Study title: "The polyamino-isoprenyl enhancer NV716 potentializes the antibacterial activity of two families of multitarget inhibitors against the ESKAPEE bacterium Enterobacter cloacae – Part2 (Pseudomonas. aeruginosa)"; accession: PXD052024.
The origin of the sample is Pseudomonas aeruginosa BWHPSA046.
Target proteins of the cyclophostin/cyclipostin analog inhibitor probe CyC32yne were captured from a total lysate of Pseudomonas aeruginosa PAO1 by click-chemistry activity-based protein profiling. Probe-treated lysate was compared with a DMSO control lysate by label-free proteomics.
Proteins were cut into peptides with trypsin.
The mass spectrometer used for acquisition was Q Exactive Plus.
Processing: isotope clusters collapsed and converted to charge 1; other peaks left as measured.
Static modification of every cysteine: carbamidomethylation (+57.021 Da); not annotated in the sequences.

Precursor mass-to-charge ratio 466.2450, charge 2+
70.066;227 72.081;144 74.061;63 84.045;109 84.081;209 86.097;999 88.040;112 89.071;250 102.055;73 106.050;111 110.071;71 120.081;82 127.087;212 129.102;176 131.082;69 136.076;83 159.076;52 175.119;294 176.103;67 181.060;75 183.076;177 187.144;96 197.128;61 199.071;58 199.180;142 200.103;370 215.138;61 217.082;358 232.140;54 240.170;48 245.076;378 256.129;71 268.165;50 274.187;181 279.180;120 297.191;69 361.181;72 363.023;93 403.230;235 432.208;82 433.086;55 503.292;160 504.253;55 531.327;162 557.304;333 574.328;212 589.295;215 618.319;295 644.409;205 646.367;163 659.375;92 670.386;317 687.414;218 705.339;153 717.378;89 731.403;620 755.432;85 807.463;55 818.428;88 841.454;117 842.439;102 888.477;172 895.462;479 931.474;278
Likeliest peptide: DEIK[Carbamyl]EVR
ID confidence: 90%
Runners-up: -
Formula: C38H66N12O15
Precursor mass error: -1.7 ppm
Intensity explained: 37%
Bonds covered: 5 of 6
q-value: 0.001
Organism: Pseudomonas aeruginosa
Precursor neutral mass: 930.475 Da
Order not fixed by the main ion series: D1-E2
Peak identities:
y1	175.119
y2	274.187
y3	403.230
y4	574.328
y5	687.414
b2	245.076
y4-NH3	557.304
y5-NH3	670.386
b4-H2O²⁺	256.129
a1	88.040
a2	217.082
V immonium	72.081
E-H2O immonium	84.045
L/I immonium	86.097
E immonium	102.055